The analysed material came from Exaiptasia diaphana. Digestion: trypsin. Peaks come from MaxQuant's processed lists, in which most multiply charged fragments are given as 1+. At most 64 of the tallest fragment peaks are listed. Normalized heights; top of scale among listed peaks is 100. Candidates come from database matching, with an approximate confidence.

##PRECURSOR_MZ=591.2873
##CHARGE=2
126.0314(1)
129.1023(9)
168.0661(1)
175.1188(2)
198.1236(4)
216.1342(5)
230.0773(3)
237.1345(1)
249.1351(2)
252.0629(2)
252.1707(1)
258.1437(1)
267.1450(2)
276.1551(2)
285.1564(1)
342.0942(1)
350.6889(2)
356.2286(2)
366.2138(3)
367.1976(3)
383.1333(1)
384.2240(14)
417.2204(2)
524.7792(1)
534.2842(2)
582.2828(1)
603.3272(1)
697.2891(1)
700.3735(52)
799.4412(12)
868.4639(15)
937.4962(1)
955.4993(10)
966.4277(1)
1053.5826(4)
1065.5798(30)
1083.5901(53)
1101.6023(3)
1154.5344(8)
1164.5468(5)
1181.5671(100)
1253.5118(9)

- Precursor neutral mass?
  The calculation (m/z − 1.00728) × 2 returns 1180.560 Da.

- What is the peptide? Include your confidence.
  KSS[Phospho]VPSVNQR
Match confidence: 99%

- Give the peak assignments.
  175.1188 (y1+), 198.1236 (b2-H2O+), 216.1342 (b2+), 285.1564 (b3-H3PO4+), 350.6889 (y6++), 383.1333 (b3+), 384.2240 (b4-H3PO4+), 417.2204 (y3+), 582.2828 (precursor-H2O++), 700.3735 (y6+), 799.4412 (y7+), 868.4639 (y8-H3PO4+), 955.4993 (y9-H3PO4+), 1181.5671 (precursor+)

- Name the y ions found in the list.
  y1, y3, y6 and y7.

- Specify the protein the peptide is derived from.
  Protein HID1 (A0A913XAC9), residues 583 to 592.

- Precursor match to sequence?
  Theoretical m/z = 591.2874, thus error = -0.1 ppm.